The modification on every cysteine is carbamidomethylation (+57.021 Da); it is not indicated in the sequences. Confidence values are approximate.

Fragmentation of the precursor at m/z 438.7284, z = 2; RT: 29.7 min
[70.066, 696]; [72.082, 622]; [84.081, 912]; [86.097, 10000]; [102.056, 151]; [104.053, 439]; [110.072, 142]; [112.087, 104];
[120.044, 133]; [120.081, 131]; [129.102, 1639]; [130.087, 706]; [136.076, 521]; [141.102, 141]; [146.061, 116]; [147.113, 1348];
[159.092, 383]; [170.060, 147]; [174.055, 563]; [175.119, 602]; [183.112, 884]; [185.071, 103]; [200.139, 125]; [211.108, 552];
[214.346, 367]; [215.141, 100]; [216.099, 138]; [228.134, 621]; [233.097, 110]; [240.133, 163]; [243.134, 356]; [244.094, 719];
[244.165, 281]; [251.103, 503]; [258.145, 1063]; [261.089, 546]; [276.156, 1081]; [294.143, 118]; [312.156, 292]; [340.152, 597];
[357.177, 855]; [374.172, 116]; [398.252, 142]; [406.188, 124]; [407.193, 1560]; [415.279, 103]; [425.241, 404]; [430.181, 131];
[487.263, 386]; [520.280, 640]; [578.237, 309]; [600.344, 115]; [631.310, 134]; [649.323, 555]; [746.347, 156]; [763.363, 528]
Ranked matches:
1) LNEIMEK (prob. 99%)
Theoretical neutral mass: 875.4423 Da
Precursor mass error: -0.0 ppm
Backbone bonds with an ion: 6 of 6
Neutral mass: 875.442 Da
Matched peaks: 84.081 K-17 immonium, 86.097 L/I immonium, 102.056 E immonium, 104.053 M immonium, 129.102 y1-18, 130.087 y1-17, 147.113 y1, 200.139 a2, 211.108 b2-17, 215.141 internal EI-28, 216.099 internal NE-28, 228.134 b2, 233.097 internal ME-28, 243.134 internal EI, 244.094 internal NE, 258.145 y2-18, 261.089 internal ME, 276.156 y2, 340.152 b3-17, 357.177 b3, 374.172 internal EIM, 407.193 y3, 520.280 y4, 631.310 y5-18, 649.323 y5, 763.363 y6

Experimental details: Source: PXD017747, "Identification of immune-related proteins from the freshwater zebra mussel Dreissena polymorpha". Taxonomy: Dreissena polymorpha. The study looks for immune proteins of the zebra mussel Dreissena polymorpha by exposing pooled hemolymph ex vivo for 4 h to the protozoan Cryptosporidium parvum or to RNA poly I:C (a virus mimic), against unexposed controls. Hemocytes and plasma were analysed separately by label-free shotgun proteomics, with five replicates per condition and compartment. The protein sample was treated with trypsin for digestion. Data were collected on Q Exactive HF.